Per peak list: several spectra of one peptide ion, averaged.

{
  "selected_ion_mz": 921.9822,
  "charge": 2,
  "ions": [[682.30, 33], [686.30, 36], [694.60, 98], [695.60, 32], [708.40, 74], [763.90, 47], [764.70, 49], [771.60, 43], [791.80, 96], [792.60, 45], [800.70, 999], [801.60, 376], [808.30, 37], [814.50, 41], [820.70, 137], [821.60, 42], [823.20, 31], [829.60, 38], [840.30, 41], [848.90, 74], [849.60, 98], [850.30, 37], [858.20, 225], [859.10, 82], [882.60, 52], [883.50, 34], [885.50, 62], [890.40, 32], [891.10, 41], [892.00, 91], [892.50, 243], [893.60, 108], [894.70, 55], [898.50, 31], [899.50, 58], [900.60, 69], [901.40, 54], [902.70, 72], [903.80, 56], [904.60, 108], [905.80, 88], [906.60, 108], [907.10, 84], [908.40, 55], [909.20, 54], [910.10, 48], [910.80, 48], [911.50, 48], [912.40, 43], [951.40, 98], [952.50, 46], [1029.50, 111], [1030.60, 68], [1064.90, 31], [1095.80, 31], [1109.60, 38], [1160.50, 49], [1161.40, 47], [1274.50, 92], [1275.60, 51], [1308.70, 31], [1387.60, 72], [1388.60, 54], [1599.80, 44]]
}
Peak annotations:
| m/z | ion |
|---|---|
| 682.30 | y(6)+ |
| 694.60 | y(12)++ |
| 800.70 | y(14)++ |
| 858.20 | y(15)++ |
| 892.50 | y(8)+ |
| 893.60 | y(8)+ 13C |
| 951.40 | b(8)+ |
| 952.50 | b(8)+ 13C |
| 1029.50 | y(9)+ |
| 1030.60 | y(9)+ 13C |
| 1160.50 | y(10)+ |
| 1274.50 | y(11)+ |
| 1275.60 | y(11)+ 13C |
| 1308.70 | b(11)+ |
| 1387.60 | y(12)+ |
| 1388.60 | y(12)+ 13C |
| 1599.80 | y(14)+ |
Match: KDPDINMHPLFFALGK [99%]
Molecular formula: C86H131N21O22S
Explained intensity: 45%
Bond coverage: 9 of 15
Protein: Acyl-CoA (8-3)-desaturase (Fads1, Q920R3)
Residues: 231-246
Species: Rattus norvegicus

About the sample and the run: The sample was prepared from Rattus norvegicus. Method used for fragmentation: CID. Expect fragment mass errors of up to 0.5 m/z.